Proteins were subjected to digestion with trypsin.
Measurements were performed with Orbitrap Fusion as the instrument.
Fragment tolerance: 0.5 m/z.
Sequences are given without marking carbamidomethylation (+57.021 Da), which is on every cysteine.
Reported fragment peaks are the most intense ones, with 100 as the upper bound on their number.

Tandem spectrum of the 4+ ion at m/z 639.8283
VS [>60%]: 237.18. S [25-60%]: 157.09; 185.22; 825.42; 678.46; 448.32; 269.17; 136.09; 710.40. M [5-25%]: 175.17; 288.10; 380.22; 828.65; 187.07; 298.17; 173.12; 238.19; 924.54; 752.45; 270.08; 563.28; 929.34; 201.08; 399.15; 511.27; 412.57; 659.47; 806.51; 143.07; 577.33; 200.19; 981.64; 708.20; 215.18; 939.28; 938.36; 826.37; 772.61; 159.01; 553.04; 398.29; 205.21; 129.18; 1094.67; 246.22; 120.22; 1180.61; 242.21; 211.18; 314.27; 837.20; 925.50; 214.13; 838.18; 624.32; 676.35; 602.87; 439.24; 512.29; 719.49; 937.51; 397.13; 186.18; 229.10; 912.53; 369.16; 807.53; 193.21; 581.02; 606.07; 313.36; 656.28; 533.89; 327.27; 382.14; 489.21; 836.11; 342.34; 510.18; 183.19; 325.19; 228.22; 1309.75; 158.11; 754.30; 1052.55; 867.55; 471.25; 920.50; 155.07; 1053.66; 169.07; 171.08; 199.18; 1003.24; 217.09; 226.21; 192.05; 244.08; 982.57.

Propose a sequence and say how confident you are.
TYDATMSLENLNFHLKPGAALHI
Confidence: very high

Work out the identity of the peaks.
120.22: immonium F, 136.09: immonium Y, 192.05: y3 2+, 226.21: b4 2+, 237.18: a2, 269.17: y2, 380.22: b3, 382.14: y3, 659.47: y12 2+ or b17 3+, 678.46: y7, 806.51: y8, 937.51: y17 2+, 1003.24: y18 2+, 1052.55: b19 2+

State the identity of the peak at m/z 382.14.
The peak at m/z 382.14 is assigned to y3, which represents the last 3 residues (LHI), charge 1+.

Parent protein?
SnoaL-like domain-containing protein (MSMEG_0636, A0QQ58), residues 139 to 161.

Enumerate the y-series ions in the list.
y2, y3, y7, y8, y17 and y18.

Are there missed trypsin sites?
None present.